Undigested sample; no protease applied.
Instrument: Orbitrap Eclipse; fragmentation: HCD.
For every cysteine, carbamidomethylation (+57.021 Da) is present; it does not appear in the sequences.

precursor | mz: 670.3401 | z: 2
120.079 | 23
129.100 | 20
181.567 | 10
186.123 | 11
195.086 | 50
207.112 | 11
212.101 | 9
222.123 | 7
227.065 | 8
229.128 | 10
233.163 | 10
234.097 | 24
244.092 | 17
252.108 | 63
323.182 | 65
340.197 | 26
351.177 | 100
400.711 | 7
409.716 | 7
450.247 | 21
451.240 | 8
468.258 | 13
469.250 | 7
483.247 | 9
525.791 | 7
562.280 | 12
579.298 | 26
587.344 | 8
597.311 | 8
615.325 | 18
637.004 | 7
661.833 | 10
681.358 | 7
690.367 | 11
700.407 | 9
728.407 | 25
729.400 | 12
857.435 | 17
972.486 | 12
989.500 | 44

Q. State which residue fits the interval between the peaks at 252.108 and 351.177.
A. Taking the difference yields 99.069, in agreement with valine (V), residue mass 99.068.

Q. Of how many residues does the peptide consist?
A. It contains 13 residues.

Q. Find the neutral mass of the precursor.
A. Applying (m/z − 1.00728) × 2 yields 1338.666 Da.

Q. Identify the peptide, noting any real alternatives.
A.
1. HGGVPGGKQFIEN - very high, 99%

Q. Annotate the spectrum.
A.
120.08	immonium F
186.12	int. GK
195.09	b(2)
212.10	int. PGG
234.10	b(3)-18
244.09	y(2)-18
252.11	b(3)
323.18	a(4)
340.20	int. PGGK
351.18	b(4)
400.71	b(9)-18(2+)
409.72	b(9)(2+)
468.26	int. PGGKQ
483.25	b(10)(2+)
562.28	b(7)
615.33	int. PGGKQF
661.83	parent-17(2+)
690.37	b(8)
972.49	y(9)-17
989.50	y(9)

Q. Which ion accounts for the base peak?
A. m/z: 351.177 | Ion: b(4) | Description: the first 4 residues (HGGV), charge 1+

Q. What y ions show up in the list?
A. y9.

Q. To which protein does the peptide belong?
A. Extracellular glycoprotein lacritin (LACRT, Q9GZZ8), residues 107 to 119.

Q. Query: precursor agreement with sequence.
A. Since the calculated m/z is 670.3413, the error works out to -1.8 ppm.